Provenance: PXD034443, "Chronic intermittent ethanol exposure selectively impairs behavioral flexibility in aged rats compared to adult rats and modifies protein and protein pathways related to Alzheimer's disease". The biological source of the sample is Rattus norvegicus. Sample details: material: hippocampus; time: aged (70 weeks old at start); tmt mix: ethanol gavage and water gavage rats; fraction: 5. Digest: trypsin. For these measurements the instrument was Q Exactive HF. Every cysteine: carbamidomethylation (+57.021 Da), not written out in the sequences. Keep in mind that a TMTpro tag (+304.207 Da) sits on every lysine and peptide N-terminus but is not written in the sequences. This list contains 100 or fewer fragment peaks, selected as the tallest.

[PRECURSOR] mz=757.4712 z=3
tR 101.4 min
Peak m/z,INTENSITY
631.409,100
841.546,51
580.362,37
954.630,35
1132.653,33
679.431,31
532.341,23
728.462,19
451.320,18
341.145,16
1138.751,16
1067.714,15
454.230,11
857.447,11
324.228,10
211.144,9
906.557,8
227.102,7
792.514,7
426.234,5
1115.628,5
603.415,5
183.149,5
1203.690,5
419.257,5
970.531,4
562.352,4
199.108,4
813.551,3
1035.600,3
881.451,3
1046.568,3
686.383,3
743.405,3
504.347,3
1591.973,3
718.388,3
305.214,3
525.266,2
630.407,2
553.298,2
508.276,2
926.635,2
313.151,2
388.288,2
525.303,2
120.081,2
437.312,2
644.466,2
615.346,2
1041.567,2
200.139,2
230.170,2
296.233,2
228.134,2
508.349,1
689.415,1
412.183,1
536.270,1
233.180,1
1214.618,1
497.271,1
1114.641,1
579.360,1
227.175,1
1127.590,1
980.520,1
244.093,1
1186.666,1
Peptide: NLVPLLLAPENLVEK, firm
Mods: only the fixed ones | Precursor error: +0.5 ppm | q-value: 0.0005 | Neutral mass: 2269.392 Da | Stretches of unproven order: none
Annotated peaks: [(631.409, "b3"), (841.546, "b5"), (580.362, "y2"), (954.630, "b6"), (1132.653, "y7"), (679.431, "y3"), (532.341, "b2"), (728.462, "b4"), (451.320, "y1"), (341.145, "int PEN"), (1138.751, "b8"), (1067.714, "b7"), (454.230, "int PENL"), (324.228, "int PLL"), (211.144, "int PL"), (906.557, "y5"), (227.102, "int PE"), (792.514, "y4"), (1115.628, "y7-NH3"), (603.415, "a3"), (183.149, "int PL-CO"), (1203.690, "y8"), (419.257, "b1"), (562.352, "y2-H2O"), (199.108, "int PE-CO"), (813.551, "a5"), (1035.600, "y6"), (504.347, "a2"), (1591.973, "b12"), (305.214, "intact tag"), (553.298, "int PENLV"), (926.635, "a6"), (437.312, "int PLLL"), (200.139, "int NL-CO"), (228.134, "int NL"), (508.349, "int PLLLA"), (412.183, "int APEN"), (1114.641, "y7-H2O"), (227.175, "int LL"), (244.093, "int EN"), (1186.666, "y8-NH3")]